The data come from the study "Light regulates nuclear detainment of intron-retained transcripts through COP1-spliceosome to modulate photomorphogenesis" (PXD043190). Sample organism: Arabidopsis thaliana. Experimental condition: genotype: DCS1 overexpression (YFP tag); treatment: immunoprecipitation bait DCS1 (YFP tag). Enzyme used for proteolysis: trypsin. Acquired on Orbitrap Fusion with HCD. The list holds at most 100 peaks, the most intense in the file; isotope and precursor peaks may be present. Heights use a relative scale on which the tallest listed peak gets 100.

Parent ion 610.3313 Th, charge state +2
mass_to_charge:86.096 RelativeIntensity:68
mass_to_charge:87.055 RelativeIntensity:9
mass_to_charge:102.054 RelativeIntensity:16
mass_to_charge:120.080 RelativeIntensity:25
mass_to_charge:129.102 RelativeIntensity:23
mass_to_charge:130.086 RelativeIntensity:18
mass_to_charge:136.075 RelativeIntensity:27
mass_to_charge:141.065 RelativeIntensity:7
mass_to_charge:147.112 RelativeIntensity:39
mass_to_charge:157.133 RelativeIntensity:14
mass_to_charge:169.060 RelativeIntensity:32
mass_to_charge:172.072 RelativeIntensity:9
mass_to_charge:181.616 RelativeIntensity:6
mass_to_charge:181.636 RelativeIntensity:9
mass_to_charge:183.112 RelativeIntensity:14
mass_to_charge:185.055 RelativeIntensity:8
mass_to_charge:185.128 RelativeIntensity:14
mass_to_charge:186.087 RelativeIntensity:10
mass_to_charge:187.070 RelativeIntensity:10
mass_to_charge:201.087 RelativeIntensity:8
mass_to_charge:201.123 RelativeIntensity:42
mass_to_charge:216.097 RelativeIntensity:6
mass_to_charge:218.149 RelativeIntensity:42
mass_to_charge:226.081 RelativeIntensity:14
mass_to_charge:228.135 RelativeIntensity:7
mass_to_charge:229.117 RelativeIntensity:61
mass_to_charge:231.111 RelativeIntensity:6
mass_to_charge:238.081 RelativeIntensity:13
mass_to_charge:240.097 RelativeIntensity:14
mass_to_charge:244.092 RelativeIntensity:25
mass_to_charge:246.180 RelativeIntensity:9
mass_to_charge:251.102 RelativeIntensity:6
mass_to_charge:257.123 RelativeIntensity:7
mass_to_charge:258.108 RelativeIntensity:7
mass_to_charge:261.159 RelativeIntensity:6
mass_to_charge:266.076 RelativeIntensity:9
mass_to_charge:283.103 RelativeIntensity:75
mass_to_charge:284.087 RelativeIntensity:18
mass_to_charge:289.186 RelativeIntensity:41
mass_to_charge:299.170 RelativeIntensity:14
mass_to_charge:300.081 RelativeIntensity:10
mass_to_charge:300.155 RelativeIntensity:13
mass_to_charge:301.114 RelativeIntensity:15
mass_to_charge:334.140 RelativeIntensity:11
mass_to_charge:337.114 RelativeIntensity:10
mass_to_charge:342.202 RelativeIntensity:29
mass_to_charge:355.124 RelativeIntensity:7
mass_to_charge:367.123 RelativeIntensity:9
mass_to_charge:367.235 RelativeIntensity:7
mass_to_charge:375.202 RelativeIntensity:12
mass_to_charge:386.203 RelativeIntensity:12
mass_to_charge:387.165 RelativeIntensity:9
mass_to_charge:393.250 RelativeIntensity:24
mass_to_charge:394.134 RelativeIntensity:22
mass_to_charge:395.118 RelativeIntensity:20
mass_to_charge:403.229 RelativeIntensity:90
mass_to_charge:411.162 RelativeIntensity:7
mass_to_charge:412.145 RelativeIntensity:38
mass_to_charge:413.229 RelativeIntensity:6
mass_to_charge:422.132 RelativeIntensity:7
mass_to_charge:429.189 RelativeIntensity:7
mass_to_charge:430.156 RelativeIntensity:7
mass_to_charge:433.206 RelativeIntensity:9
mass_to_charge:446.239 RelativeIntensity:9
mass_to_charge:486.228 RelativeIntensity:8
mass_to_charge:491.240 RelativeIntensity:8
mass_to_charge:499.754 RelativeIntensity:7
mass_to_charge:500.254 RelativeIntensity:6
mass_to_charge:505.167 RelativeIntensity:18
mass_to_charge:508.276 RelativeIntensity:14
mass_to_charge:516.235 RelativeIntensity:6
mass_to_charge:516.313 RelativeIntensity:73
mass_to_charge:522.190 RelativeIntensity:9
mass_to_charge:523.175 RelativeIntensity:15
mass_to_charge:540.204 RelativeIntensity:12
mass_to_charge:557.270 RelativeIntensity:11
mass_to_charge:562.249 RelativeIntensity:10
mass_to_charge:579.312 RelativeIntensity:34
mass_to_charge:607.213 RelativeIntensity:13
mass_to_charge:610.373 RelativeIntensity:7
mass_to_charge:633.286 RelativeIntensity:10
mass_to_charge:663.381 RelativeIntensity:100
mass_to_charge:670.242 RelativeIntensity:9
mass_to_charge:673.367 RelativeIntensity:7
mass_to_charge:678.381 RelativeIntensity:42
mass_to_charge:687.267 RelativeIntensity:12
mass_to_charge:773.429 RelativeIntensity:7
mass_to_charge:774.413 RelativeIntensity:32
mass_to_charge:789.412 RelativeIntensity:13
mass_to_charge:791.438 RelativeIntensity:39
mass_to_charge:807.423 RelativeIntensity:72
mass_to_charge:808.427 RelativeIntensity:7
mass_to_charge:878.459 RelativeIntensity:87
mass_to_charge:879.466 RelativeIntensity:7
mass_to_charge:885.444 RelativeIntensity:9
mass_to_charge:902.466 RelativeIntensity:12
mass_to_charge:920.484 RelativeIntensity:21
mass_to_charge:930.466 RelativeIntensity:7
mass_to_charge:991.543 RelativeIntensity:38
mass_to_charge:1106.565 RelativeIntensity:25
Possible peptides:
#1 LDLAEVADFVK - almost certain, 99%
Modifications: none
Elemental formula: C56H90N12O18
Mass error: -1.3 ppm
Neutral mass: 1218.648 Da
Residues the ladder does not order: none
Annotation: L/I immonium at 86.096, E immonium at 102.054, F immonium at 120.080, y1-H2O at 129.102, y1-NH3 at 130.086, y1 at 147.112, a2 at 201.123, b2 at 229.117, y2 at 246.180, DLA internal at 300.155, ADF internal at 334.140, b3 at 342.202, y3 at 393.250, VADF internal at 433.206, y4 at 508.276, y5 at 579.312, y6 at 678.381, y7-H2O at 789.412, y7 at 807.423, y7 isotope at 808.427, y8 at 878.459, y8 isotope at 879.466, y9 at 991.543, y10 at 1106.565